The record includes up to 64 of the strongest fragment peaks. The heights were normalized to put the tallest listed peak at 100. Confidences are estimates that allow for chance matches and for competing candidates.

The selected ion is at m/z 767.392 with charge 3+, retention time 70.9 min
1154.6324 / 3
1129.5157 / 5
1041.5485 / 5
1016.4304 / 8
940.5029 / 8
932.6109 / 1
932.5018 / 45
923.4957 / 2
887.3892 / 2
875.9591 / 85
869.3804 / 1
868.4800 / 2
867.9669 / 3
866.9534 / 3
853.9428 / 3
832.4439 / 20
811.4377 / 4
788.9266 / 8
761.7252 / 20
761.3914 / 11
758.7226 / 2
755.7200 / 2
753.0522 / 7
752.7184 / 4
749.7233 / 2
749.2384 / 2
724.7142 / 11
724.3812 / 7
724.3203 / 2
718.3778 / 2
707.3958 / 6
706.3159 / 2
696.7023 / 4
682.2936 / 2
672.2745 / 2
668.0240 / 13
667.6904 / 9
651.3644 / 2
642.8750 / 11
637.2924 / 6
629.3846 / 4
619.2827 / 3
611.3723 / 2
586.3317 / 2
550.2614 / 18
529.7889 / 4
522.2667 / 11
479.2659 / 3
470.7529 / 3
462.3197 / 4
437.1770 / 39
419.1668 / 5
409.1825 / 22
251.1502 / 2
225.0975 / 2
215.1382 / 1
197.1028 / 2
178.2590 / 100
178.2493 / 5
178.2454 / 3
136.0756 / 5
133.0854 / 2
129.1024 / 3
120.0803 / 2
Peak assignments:
136.0756: Y immonium
197.1028: internal-SH-CO
215.1382: internal-IT
225.0975: internal-SH
251.1502: internal-HL
409.1825: a4
419.1668: b4-H2O
437.1770: b4
470.7529: y7-NH3 2+
479.2659: y7 2+
522.2667: a5
529.7889: y8 2+
550.2614: b5
586.3317: y9 2+
619.2827: b6-H2O
637.2924: b6
642.8750: y10 2+
667.6904: y16 3+
668.0240: y16 3+ isotope
696.7023: y17 3+
706.3159: b7-H2O
707.3958: y11 2+
724.3203: b7
761.3914: parent-H2O 3+
761.7252: parent-H2O 3+ isotope
788.9266: y12 2+
832.4439: y13 2+
866.9534: y14-H2O 2+
869.3804: b8-H2O
875.9591: y14 2+
887.3892: b8
923.4957: y15-H2O 2+
932.5018: y15 2+
940.5029: y7-NH3
1016.4304: b9
1041.5485: y8-NH3
1129.5157: b10
1154.6324: y9-NH3
Interpretation: (pyro)-QTSHLSSYEIITPWRLTRE
Assignment confidence: 0.99
Also possible: nothing close
PTMs: cyclisation to pyroglutamate on the N-terminus; Calculated monoisotopic mass: 2299.1597 Da; Species: Homo sapiens; Order not shown by the fragments: Q1-T2, P13-E19

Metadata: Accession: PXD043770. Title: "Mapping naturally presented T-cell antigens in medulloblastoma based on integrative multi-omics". Sample origin: Homo sapiens. Recorded for this sample: material: brain tumor tissue; clinical group: medulloblastoma; extract: HLA class II immunoprecipitation (Tü39 and L243). Prep note: protease digestion skipped. Run on Orbitrap Fusion Lumos, fragmented with HCD.